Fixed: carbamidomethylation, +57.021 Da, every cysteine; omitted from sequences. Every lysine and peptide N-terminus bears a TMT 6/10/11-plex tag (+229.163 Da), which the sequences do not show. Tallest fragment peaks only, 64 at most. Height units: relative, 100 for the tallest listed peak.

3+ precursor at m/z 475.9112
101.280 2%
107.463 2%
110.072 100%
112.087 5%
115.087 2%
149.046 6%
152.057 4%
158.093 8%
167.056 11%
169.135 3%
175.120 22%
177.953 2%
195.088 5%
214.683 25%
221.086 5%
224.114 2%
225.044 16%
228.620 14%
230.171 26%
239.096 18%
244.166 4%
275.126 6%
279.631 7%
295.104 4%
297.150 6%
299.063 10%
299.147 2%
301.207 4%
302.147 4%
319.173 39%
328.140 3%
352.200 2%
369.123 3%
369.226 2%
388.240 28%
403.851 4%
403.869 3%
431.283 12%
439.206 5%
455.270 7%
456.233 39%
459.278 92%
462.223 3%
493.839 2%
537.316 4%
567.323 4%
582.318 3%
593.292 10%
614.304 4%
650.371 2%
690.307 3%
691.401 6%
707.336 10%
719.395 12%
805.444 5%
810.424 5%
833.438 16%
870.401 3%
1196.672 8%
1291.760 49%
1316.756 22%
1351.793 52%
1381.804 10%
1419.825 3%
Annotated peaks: imm(H) = 110.072, imm(R-NH3) = 112.087, y1-NH3 = 158.093, y1 = 175.120, int HG = 195.088, y4²⁺ = 228.620, whole tag = 230.171, int HH = 275.126, y5²⁺ = 297.150, b1 = 301.207, y3-NH3 = 302.147, y3 = 319.173, b2 = 388.240, a3 = 431.283, y4-NH3 = 439.206, y4 = 456.233, b3 = 459.278, y5 = 593.292, y6-NH3 = 690.307, a5 = 691.401, y6 = 707.336, b5 = 719.395, a6 = 805.444, b6 = 833.438, y7 = 870.401
Peptide: ASAPYNHHGSR
Certainty: confident
Molecular formula: C58[13C]4H93N20[15N]O18; Theoretical neutral mass: 1424.7112 Da; Error: +0.4 ppm; Share of listed intensity explained: 60%; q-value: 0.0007; From protein: Cleavage and polyadenylation specificity factor subunit 7 (CPSF7, Q8N684); Position in protein: 313-323; Species: Homo sapiens

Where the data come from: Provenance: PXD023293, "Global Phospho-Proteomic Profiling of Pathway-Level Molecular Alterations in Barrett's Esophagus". Taxonomy: Homo sapiens. The sample: material: esophageal biopsy; multiplexed: Barrett's esophagus, paired adjacent normal and non-Barrett's control biopsies. The digestion used trypsin. Data were collected on Q Exactive HF-X. Charge deconvolution was applied to those fragments whose charge was readable.